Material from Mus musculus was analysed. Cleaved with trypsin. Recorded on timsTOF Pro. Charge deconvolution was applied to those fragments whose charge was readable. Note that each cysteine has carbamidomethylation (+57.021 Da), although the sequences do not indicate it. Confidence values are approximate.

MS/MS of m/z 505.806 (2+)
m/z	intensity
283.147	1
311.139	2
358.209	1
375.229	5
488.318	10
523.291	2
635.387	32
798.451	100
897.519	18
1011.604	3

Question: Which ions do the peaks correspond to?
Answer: y4 (488.318), y5 (635.387), y6 (798.451), y7 (897.519), b4 (523.291), b3-H2O (358.209), int. YF (311.139)

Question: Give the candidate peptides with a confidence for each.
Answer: IVYFILSR (99%)

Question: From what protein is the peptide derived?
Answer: Anoctamin-6 (Ano6, Q6P9J9), residues 212 to 219.

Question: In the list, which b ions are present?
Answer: b4.